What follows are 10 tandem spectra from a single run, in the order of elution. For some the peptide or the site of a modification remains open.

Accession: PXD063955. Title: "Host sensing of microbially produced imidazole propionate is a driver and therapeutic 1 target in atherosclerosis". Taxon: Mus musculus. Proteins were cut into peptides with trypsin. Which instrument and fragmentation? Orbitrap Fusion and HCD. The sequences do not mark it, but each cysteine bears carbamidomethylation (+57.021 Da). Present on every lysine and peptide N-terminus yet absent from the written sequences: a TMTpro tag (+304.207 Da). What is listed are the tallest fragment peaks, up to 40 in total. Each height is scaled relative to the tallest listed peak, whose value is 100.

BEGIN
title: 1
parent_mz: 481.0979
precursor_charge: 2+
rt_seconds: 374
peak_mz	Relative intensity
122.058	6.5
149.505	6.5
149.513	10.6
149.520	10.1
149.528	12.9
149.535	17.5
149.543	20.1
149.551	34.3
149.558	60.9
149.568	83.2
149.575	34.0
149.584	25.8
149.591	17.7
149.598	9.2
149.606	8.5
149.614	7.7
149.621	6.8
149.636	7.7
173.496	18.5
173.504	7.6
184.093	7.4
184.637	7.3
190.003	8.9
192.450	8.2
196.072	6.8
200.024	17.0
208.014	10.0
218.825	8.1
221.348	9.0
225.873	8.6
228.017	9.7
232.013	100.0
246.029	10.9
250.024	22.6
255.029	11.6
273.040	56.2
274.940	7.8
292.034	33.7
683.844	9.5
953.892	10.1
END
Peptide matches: no reliable match

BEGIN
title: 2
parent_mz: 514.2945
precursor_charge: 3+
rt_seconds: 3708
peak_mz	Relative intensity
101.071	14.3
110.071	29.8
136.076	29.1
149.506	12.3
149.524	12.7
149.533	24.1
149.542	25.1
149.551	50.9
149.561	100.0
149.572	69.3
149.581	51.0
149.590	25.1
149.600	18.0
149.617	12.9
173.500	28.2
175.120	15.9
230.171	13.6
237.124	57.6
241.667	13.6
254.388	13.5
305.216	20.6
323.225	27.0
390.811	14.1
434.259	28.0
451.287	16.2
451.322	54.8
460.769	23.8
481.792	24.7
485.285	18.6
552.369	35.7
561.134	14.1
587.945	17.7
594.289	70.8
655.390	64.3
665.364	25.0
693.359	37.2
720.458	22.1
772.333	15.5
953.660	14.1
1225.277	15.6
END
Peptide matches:
* ECVQPATK (90%)
Cleavages seen: 6 of 7 | Order taken from the database: P5-A6
Peaks accounted for: immonium Q (101.071) | intact tag (305.216) | b1 (434.259) | y1 (451.322) | y2 (552.369) | b2 (594.289) | a3 (665.364) | b3 (693.359) | y4 (720.458)

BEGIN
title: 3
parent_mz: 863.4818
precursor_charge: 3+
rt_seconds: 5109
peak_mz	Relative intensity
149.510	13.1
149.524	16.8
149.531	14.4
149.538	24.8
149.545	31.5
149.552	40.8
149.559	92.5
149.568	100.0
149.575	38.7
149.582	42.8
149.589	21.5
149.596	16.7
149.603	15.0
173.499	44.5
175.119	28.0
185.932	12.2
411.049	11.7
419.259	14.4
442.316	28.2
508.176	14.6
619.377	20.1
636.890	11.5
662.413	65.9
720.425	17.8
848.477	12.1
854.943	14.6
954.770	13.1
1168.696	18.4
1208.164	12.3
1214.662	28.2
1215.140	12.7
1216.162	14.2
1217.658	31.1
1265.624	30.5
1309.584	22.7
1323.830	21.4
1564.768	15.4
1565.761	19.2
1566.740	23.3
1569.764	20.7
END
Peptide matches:
* NTVTQSASGDPEVDKK (70%)
* something unlisted (30%)
Peaks accounted for: b1 (419.259) | y2++ (442.316) | b3 (619.377) | y6++ (662.413) | b4 (720.425) | b5 (848.477) | b10 (1265.624) | y6 (1323.830)

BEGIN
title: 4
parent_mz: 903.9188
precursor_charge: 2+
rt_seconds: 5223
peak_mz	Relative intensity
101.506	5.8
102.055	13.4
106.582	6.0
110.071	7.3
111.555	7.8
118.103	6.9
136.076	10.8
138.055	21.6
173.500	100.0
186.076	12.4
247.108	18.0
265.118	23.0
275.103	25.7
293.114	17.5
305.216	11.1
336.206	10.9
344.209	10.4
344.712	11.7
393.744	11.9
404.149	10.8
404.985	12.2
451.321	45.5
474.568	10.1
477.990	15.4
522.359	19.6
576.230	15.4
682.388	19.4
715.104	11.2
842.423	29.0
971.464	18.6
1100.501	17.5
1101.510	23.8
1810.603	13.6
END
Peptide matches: unknown

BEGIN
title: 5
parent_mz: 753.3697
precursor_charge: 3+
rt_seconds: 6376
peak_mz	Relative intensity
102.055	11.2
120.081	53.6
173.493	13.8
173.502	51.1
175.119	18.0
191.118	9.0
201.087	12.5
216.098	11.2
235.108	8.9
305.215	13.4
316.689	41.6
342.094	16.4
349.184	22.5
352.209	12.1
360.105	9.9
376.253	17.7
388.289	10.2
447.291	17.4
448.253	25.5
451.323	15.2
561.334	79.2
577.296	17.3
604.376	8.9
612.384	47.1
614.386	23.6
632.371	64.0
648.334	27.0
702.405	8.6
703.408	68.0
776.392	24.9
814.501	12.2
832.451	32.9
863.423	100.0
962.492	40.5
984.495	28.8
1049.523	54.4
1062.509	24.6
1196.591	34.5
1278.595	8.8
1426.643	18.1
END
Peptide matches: unknown

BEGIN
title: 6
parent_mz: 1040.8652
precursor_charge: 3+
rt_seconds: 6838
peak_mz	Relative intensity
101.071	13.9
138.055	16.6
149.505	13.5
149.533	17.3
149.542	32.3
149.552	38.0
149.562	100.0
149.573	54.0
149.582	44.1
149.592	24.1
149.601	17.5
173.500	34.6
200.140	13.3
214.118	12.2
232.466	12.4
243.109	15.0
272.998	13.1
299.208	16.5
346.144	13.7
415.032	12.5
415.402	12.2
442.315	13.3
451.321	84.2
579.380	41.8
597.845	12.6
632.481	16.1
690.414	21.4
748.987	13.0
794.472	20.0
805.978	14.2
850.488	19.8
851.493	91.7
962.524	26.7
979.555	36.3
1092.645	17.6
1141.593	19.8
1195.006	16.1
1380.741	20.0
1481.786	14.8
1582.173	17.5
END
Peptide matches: none found

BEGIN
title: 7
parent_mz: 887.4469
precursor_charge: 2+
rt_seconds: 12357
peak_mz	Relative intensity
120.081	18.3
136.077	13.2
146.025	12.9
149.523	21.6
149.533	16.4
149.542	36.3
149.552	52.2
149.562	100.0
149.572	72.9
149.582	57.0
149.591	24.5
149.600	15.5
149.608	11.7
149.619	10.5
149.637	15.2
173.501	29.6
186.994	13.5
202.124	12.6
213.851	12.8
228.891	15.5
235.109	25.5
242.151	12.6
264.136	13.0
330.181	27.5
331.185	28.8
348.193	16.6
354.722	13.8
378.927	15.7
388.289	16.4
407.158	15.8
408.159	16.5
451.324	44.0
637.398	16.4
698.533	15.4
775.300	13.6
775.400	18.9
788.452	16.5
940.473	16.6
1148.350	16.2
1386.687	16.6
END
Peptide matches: not identified

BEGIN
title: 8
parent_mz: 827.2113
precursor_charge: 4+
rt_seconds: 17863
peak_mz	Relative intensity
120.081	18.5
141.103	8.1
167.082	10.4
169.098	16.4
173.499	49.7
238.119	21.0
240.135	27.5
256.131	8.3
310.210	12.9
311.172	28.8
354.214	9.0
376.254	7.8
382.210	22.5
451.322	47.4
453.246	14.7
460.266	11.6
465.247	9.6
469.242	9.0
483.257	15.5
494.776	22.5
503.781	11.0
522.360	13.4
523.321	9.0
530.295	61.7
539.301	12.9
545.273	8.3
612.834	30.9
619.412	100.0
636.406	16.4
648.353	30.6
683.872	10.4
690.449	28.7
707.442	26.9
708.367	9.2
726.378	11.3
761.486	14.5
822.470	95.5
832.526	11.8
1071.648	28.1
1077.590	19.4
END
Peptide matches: no peptide assigned
Part of the spectrum fits: AFLADPSAFAAAAPAAAATTAAPAAAAAPAK, charge 4, m/z 826.96; its peaks: y1 (451.322) | y2 (522.360) | b2 (523.321) | y3 (619.412) | b3 (636.406) | y4 (690.449) | b4 (707.442) | y5 (761.486) | b5 (822.470) | y6 (832.526) | y9 (1071.648) | b8 (1077.590)

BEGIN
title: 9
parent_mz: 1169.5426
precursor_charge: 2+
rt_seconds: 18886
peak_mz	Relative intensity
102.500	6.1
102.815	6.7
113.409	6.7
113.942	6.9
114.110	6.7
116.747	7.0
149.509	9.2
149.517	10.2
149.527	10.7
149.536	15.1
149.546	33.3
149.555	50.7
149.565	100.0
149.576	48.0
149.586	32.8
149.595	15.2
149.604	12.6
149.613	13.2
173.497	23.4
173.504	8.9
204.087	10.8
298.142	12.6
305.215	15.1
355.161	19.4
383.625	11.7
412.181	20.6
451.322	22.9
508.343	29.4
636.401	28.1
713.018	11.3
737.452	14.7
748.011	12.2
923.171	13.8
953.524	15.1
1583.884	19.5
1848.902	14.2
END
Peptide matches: no confident match

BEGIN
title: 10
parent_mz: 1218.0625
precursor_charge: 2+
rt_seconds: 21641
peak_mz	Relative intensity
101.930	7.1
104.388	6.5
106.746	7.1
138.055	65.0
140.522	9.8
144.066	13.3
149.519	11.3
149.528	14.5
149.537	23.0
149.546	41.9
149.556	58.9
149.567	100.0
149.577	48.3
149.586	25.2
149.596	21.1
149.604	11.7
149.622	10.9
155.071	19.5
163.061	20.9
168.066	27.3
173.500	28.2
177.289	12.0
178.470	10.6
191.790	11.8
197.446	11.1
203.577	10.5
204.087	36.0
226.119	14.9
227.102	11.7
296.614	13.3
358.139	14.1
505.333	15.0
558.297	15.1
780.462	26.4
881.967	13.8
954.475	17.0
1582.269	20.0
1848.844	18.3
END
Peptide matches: no reliable match